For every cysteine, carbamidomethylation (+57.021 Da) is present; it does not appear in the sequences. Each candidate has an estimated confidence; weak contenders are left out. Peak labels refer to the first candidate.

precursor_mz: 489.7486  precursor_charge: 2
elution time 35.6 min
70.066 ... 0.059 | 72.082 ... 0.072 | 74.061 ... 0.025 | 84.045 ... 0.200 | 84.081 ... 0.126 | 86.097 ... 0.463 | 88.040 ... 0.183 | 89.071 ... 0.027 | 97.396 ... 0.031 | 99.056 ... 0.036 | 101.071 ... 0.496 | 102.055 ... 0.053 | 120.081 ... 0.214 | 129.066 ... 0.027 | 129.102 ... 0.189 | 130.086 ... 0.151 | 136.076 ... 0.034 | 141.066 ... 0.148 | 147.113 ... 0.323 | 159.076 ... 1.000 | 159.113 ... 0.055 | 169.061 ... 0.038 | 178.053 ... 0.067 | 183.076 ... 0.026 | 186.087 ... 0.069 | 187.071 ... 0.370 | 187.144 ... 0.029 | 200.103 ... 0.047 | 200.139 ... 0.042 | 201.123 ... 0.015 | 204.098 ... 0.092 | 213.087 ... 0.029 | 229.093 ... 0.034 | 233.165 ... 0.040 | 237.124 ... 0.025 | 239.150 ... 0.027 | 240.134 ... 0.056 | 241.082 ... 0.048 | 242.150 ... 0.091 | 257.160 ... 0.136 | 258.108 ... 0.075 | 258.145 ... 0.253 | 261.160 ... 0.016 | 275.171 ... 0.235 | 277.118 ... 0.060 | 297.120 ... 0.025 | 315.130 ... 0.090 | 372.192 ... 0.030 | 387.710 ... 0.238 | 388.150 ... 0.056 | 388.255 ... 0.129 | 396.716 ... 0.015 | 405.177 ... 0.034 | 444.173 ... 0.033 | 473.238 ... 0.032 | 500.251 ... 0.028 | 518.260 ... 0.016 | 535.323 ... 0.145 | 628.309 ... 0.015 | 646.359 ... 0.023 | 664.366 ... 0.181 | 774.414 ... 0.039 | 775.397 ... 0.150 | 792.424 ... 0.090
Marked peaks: 147.113 -> y_1 +K | 275.171 -> y_2 +Q | 388.255 -> y_3 +I | 535.323 -> y_4 +F | 664.366 -> y_5 +E | 792.424 -> y_6 +Q | 396.716 -> y_6^2+ | 187.071 -> b_2 +DA | 315.130 -> b_3 +Q | 444.173 -> b_4 +E | 129.102 -> y_1-H2O | 130.086 -> y_1-NH3 | 257.160 -> y_2-H2O | 258.145 -> y_2-NH3 | 646.359 -> y_5-H2O | 774.414 -> y_6-H2O | 775.397 -> y_6-NH3 | 387.710 -> y_6-H2O^2+ | 169.061 -> b_2-H2O | 297.120 -> b_3-H2O | 88.040 -> a_1 | 159.076 -> a_2 | 200.103 -> internal-AQ | 233.165 -> internal-FI-CO | 242.150 -> internal-IQ | 258.108 -> internal-QE | 261.160 -> internal-FI | 277.118 -> internal-EF | 405.177 -> internal-QEF | 518.260 -> internal-QEFI | 84.045 -> immonium E-H2O | 84.081 -> immonium K-NH3 | 86.097 -> immonium L/I | 101.071 -> immonium Q | 102.055 -> immonium E | 120.081 -> immonium F
ID: DAQEFIQK
Match probability: 99%
Calculated monoisotopic mass: 977.4818 Da; Mass error: +0.9 ppm; Intensity explained: 83%; Cleavages seen: 6 of 7; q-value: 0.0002; Measured neutral mass: 977.483 Da

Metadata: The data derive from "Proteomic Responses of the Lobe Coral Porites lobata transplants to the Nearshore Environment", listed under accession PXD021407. Species of origin: Porites lobata. Recorded for this sample: material: coral fragment; extract: host S9 post-mitochondrial protein fraction, tryptic digest. The digestion used trypsin. Instrument used: Q Exactive. Fragmentation used: HCD.